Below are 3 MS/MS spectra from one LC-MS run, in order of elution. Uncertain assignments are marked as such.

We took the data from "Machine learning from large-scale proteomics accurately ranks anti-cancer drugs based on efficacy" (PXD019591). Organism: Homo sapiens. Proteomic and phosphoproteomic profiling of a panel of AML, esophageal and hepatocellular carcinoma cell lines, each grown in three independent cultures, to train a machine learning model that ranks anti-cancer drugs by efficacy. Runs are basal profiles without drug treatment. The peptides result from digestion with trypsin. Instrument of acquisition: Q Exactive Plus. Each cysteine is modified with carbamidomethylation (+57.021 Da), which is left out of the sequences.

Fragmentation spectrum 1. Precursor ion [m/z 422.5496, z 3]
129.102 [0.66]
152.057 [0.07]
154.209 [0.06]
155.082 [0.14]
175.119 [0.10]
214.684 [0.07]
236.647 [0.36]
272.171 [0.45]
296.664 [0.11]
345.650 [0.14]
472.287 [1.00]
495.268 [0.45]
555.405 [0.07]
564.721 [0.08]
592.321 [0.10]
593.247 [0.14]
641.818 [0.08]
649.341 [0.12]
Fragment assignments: y1 at 175.119, y2 at 272.171, y4 at 472.287, y4^2 at 236.647
Top hit: CEFLPFLSPR, probability 0.30

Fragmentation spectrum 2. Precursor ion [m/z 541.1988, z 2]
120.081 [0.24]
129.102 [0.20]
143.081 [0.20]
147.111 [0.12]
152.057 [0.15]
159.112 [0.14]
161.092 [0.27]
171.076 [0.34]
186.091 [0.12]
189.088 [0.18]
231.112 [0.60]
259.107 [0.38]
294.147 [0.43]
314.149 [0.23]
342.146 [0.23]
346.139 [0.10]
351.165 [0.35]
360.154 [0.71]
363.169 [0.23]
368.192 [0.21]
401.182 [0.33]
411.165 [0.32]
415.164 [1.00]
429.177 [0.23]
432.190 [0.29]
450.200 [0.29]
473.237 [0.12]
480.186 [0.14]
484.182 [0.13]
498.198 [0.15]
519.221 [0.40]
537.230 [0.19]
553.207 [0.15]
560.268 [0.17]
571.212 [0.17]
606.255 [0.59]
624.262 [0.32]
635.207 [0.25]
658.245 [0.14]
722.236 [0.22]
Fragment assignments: y1 at 147.111, y2 at 294.147, y5 at 635.207, y6 at 722.236, b2 at 259.107, b3 at 360.154, y1-18 at 129.102, y3-98 at 363.169, y4-98 at 450.200, y5-98 at 537.230, y5-64 at 571.212, y6-98 at 624.262, y6-64 at 658.245, b3-18 at 342.146, b4-18 at 429.177, a2 at 231.112, int TS-28 at 161.092, int TS-18 at 171.076, int TS at 189.088, imm F at 120.081
Top hit: (pyro)-QFTSSSS(ph)M(ox)K, probability 0.90
Monoisotopic mass: 1080.3835 Da
Matched intensity: 52%

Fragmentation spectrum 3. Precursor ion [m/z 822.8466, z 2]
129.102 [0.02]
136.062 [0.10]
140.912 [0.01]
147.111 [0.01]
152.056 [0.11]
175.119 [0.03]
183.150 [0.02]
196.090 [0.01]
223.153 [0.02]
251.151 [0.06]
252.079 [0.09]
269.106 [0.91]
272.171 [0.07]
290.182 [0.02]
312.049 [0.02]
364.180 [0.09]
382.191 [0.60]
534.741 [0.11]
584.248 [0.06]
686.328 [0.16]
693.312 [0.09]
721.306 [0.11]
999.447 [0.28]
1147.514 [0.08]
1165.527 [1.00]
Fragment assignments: y1 at 175.119, y5 at 686.328, y8 at 999.447, b2 at 269.106, b3 at 382.191, y9-98^2 at 534.741, y10-98 at 1165.527, b3-18 at 364.180, int HL-28 at 223.153, int HL at 251.151
Top hit: MHLPS(ph)PTDSNFYR, probability 0.99
Monoisotopic mass: 1643.6803 Da
Matched intensity: 80%
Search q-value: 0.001
Taxon: Homo sapiens